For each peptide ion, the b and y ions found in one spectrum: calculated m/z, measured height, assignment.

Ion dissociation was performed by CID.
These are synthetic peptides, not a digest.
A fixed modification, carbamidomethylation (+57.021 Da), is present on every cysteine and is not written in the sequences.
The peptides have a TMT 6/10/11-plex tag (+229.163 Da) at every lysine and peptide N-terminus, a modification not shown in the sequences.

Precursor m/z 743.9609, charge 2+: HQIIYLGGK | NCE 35
1120.69[549] [y8], 1111.65[90] [b8], 1054.62[120] [b7], 997.60[480] [b6], 992.63[609] [y7]
884.52[480] [b5], 879.55[929] [y6], 766.47[999] [y5], 721.46[839] [b4], 608.37[789] [b3]
603.40[579] [y4], 560.85[10] [y8^2], 556.33[20] [b8^2], 496.82[230] [y7^2], 495.29[719] [b2]
490.32[919] [y3], 433.30[220] [y2], 383.74[70] [y5^2], 376.28[200] [y1], 367.23[400] [b1]
361.23[10] [b4^2]

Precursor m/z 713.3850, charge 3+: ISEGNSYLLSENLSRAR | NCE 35
1422.73[131] [b11], 1293.69[16] [b10], 1206.66[115] [b9], 1093.57[279] [b8], 1045.57[49] [y9]
982.52[868] [b16^2], 980.49[410] [b7], 947.00[311] [b15^2], 932.49[147] [y8], 898.45[999] [y16^2]
854.93[197] [y15^2], 845.46[49] [y7], 817.43[279] [b6], 790.41[459] [y14^2], 761.90[49] [y13^2]
730.39[197] [b5], 716.42[33] [y6], 704.88[147] [y12^2], 661.36[131] [y11^2], 616.35[82] [b4]
602.37[65] [y5], 579.83[49] [y10^2], 559.33[164] [b3], 523.29[49] [y9^2], 489.29[49] [y4]
466.75[33] [y8^2], 430.29[82] [b2], 358.71[246] [y6^2], 343.25[164] [b1], 301.69[49] [y5^2]
246.16[16] [y2]

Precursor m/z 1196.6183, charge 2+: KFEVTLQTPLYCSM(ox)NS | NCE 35
1939.08[30] [b12], 1805.81[10] [y15], 1779.05[230] [b11], 1615.98[240] [b10], 1529.70[10] [y13]
1502.90[10] [b9], 1430.63[30] [y12], 1405.85[999] [b8], 1329.58[30] [y11], 1304.80[789] [b7]
1216.50[20] [y10], 1176.74[250] [b6], 1144.10[160] [b15^2], 1088.44[260] [y9], 1087.08[110] [b14^2]
1063.66[280] [b5], 1013.56[140] [b13^2], 987.39[519] [y8], 970.04[260] [b12^2], 962.61[330] [b4]
890.34[230] [y7], 863.54[240] [b3], 808.49[150] [b10^2], 777.25[100] [y6], 751.95[30] [b9^2]
734.50[60] [b2], 703.43[170] [b8^2], 614.19[70] [y5], 587.43[120] [b1], 454.16[20] [y4]

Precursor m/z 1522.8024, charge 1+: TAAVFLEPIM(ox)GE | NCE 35
1375.75[50] [b11], 1318.73[60] [b10], 1171.69[130] [b9], 1058.61[40] [b8], 961.56[999] [b7]
951.45[20] [y8], 832.51[310] [b6], 804.38[20] [y7], 719.43[250] [b5], 691.30[30] [y6]
572.36[170] [b4], 562.25[40] [y5], 473.29[90] [b3]

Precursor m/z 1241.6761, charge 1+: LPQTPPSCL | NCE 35
1110.58[100] [b8], 950.55[40] [b7], 899.43[999] [y8], 863.52[10] [b6], 674.32[200] [y6]
669.41[440] [b4], 573.27[739] [y5], 568.37[120] [b3], 476.22[50] [y4]